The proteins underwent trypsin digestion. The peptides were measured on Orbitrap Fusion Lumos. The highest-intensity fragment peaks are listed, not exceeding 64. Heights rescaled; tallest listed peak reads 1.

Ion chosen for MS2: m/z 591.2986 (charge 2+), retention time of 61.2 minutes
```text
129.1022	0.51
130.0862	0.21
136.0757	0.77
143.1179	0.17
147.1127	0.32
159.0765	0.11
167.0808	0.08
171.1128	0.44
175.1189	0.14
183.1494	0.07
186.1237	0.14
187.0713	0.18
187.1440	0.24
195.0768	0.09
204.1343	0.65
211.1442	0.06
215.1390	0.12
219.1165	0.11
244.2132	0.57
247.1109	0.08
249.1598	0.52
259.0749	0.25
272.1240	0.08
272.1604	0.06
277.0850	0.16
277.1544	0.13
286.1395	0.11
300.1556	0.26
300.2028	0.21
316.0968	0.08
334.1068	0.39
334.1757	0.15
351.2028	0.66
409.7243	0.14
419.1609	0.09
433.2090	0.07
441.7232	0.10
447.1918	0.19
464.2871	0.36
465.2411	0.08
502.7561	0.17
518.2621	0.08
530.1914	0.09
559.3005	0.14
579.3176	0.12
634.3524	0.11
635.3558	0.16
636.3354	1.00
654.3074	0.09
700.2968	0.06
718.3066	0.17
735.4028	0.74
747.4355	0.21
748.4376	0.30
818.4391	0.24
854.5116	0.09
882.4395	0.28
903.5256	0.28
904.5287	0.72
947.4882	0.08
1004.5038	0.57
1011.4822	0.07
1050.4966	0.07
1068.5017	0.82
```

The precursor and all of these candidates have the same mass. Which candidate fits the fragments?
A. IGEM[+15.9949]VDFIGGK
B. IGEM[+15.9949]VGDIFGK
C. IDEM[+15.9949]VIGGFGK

B
Match counts for b and y ions: 11 for A, 15 for B and 5 for C.

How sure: near certain
Labelled peaks: {"y1-H2O": 129.1022, "y1-NH3": 130.0862, "a2": 143.1179, "y1": 147.1127, "GE-CO internal": 159.0765, "b2": 171.1128, "y2-H2O": 186.1237, "GE internal": 187.0713, "y2": 204.1343, "M[+15.9949]V-CO internal": 219.1165, "M[+15.9949]V internal": 247.1109, "EM[+15.9949]-H2O internal": 259.0749, "VGD internal": 272.1240, "a3": 272.1604, "EM[+15.9949] internal": 277.0850, "GDI internal": 286.1395, "b3": 300.1556, "GEM[+15.9949]-H2O internal": 316.0968, "GEM[+15.9949] internal": 334.1068, "y3-NH3": 334.1757, "y3": 351.2028, "y8-CH4SO^2": 409.7243, "M[+15.9949]VGD internal": 419.1609, "y8-NH3^2": 433.2090, "y8^2": 441.7232, "b4": 447.1918, "y4": 464.2871, "p-CH4SO^2": 559.3005, "y5": 579.3176, "y6": 636.3354, "b7-CH4SO": 654.3074, "b7-H2O": 700.2968, "b7": 718.3066, "y7": 735.4028, "y8-CH4SO": 818.4391, "y8": 882.4395, "y9-CH4SO": 947.4882, "y10-CH4SO": 1004.5038, "y9": 1011.4822, "y10-H2O": 1050.4966, "y10": 1068.5017}